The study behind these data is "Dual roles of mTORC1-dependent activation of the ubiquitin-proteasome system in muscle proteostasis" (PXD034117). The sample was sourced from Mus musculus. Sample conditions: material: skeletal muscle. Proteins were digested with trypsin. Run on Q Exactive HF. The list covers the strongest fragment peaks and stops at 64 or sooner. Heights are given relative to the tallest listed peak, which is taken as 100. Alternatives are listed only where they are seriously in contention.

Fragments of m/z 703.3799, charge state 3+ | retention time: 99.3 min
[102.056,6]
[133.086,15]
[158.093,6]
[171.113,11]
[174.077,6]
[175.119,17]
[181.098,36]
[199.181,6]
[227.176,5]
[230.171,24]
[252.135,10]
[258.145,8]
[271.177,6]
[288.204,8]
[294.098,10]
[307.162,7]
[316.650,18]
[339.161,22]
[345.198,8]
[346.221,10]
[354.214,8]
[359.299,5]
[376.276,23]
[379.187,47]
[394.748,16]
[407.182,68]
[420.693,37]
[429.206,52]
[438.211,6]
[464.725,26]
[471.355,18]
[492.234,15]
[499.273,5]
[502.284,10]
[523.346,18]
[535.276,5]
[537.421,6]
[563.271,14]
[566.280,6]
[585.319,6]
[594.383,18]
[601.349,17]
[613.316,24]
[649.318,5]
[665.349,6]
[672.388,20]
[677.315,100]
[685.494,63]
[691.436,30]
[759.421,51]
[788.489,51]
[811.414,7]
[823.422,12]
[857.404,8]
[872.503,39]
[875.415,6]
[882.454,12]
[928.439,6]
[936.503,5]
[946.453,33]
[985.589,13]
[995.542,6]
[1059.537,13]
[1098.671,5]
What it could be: {"(+229.16)-DM(+15.99)ANPTALLLSAVMM(+15.99)LR": 0.55, "(+229.16)-DM(+15.99)ANPTALLLSAVM(+15.99)MLR": 0.45}
Protein's organism: Mus musculus
Precursor neutral mass: 2107.118 Da
Labelled peaks (first sequence): 158.093 -> y1-NH3, 175.119 -> y1, 230.171 -> tag ion, 258.145 -> int(SAV), 271.177 -> y2-NH3, 288.204 -> y2, 345.198 -> b1, 492.234 -> b2, 499.273 -> b3-CH4SO, 502.284 -> y4-CH4SO, 535.276 -> a3, 563.271 -> b3, 566.280 -> y4, 601.349 -> y5-CH4SO, 613.316 -> b4-CH4SO, 649.318 -> a4, 665.349 -> y5, 672.388 -> y6-CH4SO, 677.315 -> b4, 759.421 -> y7-CH4SO, 811.414 -> b6-CH4SO, 823.422 -> y7, 857.404 -> b6-H2O, 872.503 -> y8-CH4SO, 875.415 -> b6, 882.454 -> b7-CH4SO, 928.439 -> b7-H2O, 936.503 -> y8, 946.453 -> b7, 985.589 -> y9-CH4SO, 995.542 -> b8-CH4SO, 1059.537 -> b8, 1098.671 -> y10-CH4SO